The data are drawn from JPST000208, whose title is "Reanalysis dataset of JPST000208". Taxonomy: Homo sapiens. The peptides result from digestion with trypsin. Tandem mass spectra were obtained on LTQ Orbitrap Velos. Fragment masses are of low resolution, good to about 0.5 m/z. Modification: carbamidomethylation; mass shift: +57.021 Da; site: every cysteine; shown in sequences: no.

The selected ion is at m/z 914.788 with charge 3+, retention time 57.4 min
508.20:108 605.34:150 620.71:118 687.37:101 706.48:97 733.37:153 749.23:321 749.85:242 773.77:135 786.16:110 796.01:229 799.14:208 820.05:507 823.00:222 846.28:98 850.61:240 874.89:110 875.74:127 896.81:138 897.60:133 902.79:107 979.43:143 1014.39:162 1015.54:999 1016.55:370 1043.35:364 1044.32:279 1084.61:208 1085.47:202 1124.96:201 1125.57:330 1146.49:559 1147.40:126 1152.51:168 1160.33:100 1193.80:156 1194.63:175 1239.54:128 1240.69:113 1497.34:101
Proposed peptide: VWAHYEEQPVEEVMP[+15.9949]VLEEKER (low); VWAHYEEQPVEEVM[+15.9949]PVLEEKER (very low)
Fragment annotation, assuming the first: 1015.54 (y8), 508.20 (y8++), 1146.49 (y9 +M), 850.61 (y14++), 979.43 (y16++ +EQ), 1124.96 (y18++ +YE), 1193.80 (y19++ +H), 796.01 (y19+++), 820.05 (y20+++ +A), 786.16 (b6), 1239.54 (b10), 620.71 (b10++), 749.23 (b12++ +EE), 799.14 (b13++ +V), 1043.35 (b8 or y17++), 1016.55 (y8 13C), 1147.40 (y9 13C), 1240.69 (b10 13C)